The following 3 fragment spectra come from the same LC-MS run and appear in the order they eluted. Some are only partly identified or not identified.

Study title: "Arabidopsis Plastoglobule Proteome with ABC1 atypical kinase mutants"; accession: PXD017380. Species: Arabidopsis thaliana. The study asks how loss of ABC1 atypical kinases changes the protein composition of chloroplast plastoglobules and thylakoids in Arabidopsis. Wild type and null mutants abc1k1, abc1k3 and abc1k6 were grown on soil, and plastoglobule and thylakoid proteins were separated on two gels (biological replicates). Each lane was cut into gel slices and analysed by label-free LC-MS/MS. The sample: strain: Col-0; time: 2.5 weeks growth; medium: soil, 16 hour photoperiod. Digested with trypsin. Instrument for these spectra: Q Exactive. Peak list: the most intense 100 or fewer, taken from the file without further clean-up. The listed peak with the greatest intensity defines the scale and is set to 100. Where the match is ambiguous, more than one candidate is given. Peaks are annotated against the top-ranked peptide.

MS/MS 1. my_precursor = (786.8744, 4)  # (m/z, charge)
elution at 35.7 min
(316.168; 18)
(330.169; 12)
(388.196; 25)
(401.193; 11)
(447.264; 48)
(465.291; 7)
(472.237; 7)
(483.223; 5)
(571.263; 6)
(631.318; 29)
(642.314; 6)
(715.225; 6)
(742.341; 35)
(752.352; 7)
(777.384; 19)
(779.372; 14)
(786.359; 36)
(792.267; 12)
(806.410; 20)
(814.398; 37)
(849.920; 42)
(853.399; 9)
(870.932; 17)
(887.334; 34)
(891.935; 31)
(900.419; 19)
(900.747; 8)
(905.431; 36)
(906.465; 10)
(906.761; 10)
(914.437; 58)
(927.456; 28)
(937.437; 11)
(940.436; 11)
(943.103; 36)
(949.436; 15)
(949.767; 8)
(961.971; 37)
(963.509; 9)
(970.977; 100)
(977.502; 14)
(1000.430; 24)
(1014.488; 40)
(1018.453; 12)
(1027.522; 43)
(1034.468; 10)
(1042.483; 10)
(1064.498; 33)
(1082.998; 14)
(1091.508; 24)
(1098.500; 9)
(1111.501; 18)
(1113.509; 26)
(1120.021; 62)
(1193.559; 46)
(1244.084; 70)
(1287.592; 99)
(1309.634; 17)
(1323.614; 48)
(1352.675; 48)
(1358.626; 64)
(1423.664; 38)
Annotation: no ion series assigned
Match: unidentified

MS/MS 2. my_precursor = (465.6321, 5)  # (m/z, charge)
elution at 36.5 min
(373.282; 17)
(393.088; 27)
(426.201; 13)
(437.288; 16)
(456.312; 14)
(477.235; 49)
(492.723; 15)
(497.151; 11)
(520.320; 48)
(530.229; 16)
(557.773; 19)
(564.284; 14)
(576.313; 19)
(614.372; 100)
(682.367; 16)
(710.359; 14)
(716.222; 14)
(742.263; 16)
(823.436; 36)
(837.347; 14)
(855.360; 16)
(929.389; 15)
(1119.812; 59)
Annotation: no ion series assigned
Match: unknown

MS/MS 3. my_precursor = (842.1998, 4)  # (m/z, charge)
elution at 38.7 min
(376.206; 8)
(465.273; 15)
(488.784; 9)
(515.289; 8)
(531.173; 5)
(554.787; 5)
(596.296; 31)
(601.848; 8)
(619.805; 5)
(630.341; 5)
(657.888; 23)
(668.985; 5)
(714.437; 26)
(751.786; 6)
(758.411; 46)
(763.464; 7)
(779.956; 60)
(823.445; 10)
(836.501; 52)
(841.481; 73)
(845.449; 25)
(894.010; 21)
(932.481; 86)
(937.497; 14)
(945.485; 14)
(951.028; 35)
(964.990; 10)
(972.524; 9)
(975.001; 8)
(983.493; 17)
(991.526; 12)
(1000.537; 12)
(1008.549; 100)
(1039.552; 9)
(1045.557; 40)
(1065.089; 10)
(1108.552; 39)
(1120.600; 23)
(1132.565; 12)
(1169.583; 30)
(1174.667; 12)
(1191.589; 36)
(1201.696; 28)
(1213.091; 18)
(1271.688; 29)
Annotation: no ion series assigned
Match: unassigned